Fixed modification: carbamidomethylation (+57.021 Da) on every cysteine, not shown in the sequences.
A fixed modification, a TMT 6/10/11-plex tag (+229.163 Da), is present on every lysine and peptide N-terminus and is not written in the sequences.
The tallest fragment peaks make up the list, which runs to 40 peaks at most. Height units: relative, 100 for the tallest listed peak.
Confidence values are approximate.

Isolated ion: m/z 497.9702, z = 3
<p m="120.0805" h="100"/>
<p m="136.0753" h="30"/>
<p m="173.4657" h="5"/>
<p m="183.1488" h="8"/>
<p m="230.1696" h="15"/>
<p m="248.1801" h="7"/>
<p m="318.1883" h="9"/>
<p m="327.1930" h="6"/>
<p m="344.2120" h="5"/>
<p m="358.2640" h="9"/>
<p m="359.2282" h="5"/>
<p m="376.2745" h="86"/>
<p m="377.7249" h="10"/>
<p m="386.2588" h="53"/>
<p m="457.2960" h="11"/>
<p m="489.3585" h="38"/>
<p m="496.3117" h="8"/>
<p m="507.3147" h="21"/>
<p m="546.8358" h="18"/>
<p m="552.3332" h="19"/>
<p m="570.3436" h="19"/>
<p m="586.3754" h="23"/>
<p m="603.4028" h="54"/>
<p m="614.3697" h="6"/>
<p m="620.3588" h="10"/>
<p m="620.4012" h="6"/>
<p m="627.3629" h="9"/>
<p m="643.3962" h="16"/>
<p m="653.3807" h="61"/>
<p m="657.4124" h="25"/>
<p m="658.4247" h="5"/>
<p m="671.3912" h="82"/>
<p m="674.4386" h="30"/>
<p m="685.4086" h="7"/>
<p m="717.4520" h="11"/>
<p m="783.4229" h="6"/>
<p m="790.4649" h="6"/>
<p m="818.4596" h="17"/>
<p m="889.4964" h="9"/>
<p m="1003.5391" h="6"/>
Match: GVPSTFANLK
Certainty: secure, 99%
Error: +1.7 ppm | Bond coverage: 7 of 9 | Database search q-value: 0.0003 | Taxon: Chaetomium thermophilum | Measured neutral mass: 1490.889 Da | Order not shown by the fragments: G1-V2, P3-S4
Peak labels:
m/z 120.0805: immonium F
m/z 376.2745: y1
m/z 671.3912: b5
m/z 653.3807: b5-H2O
m/z 603.4028: y3
m/z 386.2588: b2
m/z 489.3585: y2
m/z 674.4386: y4
m/z 657.4124: y4-NH3
m/z 586.3754: y3-NH3
m/z 552.3332: b4-H2O
m/z 570.3436: b4
m/z 818.4596: b6
m/z 643.3962: a5
m/z 230.1696: whole tag
m/z 358.2640: a2
m/z 889.4964: b7
m/z 790.4649: a6
m/z 1003.5391: b8

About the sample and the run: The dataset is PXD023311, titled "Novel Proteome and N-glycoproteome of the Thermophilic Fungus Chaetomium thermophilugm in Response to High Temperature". The sample was taken from Thermochaetoides thermophila. Recorded for this sample: strain: CGMCC 3.17990; material: mycelium; medium: CCM medium; time: 3 days growth; temperature: 30, 50 and 55 °C mixed in one TMT set; fraction: 6. Protein digestion was performed with trypsin. Instrument = Q Exactive Plus; fragmentation = HCD.